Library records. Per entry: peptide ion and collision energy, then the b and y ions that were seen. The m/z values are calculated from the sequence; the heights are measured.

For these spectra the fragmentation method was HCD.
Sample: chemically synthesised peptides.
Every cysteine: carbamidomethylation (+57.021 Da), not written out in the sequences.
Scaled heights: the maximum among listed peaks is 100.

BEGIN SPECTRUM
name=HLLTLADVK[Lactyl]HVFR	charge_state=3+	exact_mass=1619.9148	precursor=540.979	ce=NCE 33
Mass,Height,annotation
175.12,36,y1
251.15,85,b2
279.66,28,y4 2+
322.19,31,y2
364.23,16,b3
379.72,28,y5 2+
421.26,42,y3
429.25,12,y6 2+
465.28,8,b4
522.29,9,y8 2+
558.31,100,y4
578.37,22,b5
578.83,19,y9 2+
629.35,9,y10 2+
685.89,19,y11 2+
758.43,60,y5
764.43,43,b7
857.50,20,y6
863.50,14,b8
972.53,44,y7
1043.56,47,y8
1063.61,8,b9
1156.65,21,y9
1257.69,12,y10
END SPECTRUM

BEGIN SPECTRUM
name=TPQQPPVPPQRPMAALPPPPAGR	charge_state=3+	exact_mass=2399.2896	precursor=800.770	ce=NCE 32
Mass,Height,annotation
175.12,55,y1
199.11,9,b2
200.62,1,y4 2+
303.18,3,y3
327.17,11,b3
346.20,9,y7 2+
400.23,35,y4
455.22,39,b4
497.28,99,y5
594.34,5,y6
665.87,2,y13 2+
691.39,20,y7
763.40,9,b14 2+
778.43,7,y15 2+
826.96,25,y16 2+
845.45,2,b8
855.46,8,b16 2+
876.49,3,y17 2+
925.02,24,y18 2+
952.51,1,b18 2+
973.54,100,y19 2+
1037.57,8,y20 2+
1049.57,2,b20 2+
1085.09,1,b21 2+
1113.60,1,b22 2+
END SPECTRUM

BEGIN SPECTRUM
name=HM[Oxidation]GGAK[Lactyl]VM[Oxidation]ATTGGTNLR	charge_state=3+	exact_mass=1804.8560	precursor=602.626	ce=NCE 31
Mass,Height,annotation
175.12,100,y1
285.10,23,b2
288.20,4,y2
335.65,43,b6 2+
385.19,40,b7 2+
399.14,2,b4
402.25,14,y3
458.70,41,b8 2+
470.18,9,b5
494.22,5,b9 2+
519.26,16,y10 2+
544.75,3,b10 2+
560.32,28,y5
568.79,2,y11 2+
617.34,62,y6
652.29,2,b13 2+
670.30,39,b6
704.37,4,y13 2+
718.38,70,y7
769.37,76,b7
819.43,51,y8
890.47,40,y9
916.40,17,b8
987.44,8,b9
1037.50,13,y10
1136.57,6,y11
END SPECTRUM

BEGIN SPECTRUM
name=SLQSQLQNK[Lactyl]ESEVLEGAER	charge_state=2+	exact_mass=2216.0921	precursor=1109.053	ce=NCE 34
Mass,Height,annotation
175.12,75,y1
201.12,35,b2
329.18,24,b3
416.21,19,b4
432.22,100,y4
561.26,44,y5
657.36,22,b6
674.35,62,y6
773.42,32,y7
902.46,21,y8
989.49,72,y9
1118.53,66,y10
1318.65,60,y11
1432.69,81,y12
1543.76,25,b13
1560.75,52,y13
1673.83,26,y14
END SPECTRUM

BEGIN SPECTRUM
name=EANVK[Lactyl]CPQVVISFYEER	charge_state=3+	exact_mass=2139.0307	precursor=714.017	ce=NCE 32
Mass,Height,annotation
175.12,38,y1
201.09,7,b2
304.16,20,y2
307.66,2,b5 2+
315.13,16,b3
414.20,17,b4
433.20,10,y3
472.23,4,y7 2+
521.76,1,y8 2+
549.77,5,b9 2+
596.27,41,y4
614.31,20,b5
635.33,5,y10 2+
683.85,3,y11 2+
743.34,31,y5
763.87,1,y12 2+
774.35,1,b6
830.37,100,y6
913.46,1,y14 2+
943.45,85,y7
1042.52,51,y8
1141.59,18,y9
1269.65,1,y10
1366.70,6,y11
1397.71,1,b12
END SPECTRUM

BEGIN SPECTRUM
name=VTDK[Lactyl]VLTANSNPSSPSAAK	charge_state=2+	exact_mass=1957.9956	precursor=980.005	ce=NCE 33
Mass,Height,annotation
147.11,14,y1
201.12,13,b2
218.15,8,y2
289.19,12,y3
316.15,47,b3
473.27,84,y5
516.27,68,b4
560.30,29,y6
615.33,14,b5
647.34,8,y7
728.42,11,b6
744.39,100,y8
858.43,12,y9
945.46,22,y10
1059.51,43,y11
1130.54,41,y12
1231.59,62,y13
1344.68,65,y14
1443.74,18,y15
END SPECTRUM

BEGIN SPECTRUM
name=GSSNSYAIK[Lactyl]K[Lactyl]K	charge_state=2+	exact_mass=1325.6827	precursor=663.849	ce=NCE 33
Mass,Height,annotation
145.06,13,b2
147.11,15,y1
232.09,2,b3
346.14,3,b4
347.23,65,y2
366.24,1,y5 2+
433.17,7,b5
447.77,2,y6 2+
491.28,1,y7 2+
547.34,88,y3
548.31,4,y8 2+
596.23,2,b6
635.34,4,y10 2+
660.43,58,y4
667.27,2,b7
731.47,100,y5
780.35,1,b8
894.53,62,y6
981.56,47,y7
1095.60,13,y8
1182.64,6,y9
END SPECTRUM

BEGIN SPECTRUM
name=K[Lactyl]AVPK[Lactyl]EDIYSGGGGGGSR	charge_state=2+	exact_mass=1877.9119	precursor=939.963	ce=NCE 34
Mass,Height,annotation
175.12,4,y1
272.16,63,b2
319.17,15,y3
371.23,73,b3
376.19,2,y4
433.22,2,y5
490.24,4,y6
547.26,5,y7
604.28,14,y8
691.31,25,y9
754.85,31,y15 2+
804.39,3,y16 2+
854.38,35,y10
967.46,27,y11
1082.49,28,y12
1211.53,35,y13
1411.64,12,y14
1508.70,100,y15
1607.77,7,y16
1678.80,2,y17
END SPECTRUM

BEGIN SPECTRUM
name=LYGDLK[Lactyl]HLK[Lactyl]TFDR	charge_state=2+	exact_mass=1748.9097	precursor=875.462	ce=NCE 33
Mass,Height,annotation
175.12,43,y1
277.15,15,b2
290.15,5,y2
334.18,4,b3
437.21,10,y3
449.20,18,b4
494.76,17,y7 2+
538.26,28,y4
562.29,5,b5
594.82,14,y8 2+
651.36,11,y9 2+
708.88,6,y10 2+
737.39,27,y11 2+
738.38,45,y5
762.40,5,b6
818.92,25,y12 2+
851.46,46,y6
899.46,16,b7
988.52,100,y7
1012.55,9,b8
1188.64,35,y8
1212.66,7,b9
1301.72,10,y9
1416.75,4,y10
1473.77,25,y11
END SPECTRUM

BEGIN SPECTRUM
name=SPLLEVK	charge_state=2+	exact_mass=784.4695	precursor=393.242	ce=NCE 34
Mass,Height,annotation
147.11,100,y1
185.09,28,b2
246.18,78,y2
298.18,10,b3
349.73,21,y6 2+
375.22,16,y3
488.31,46,y4
601.39,55,y5
698.44,5,y6
END SPECTRUM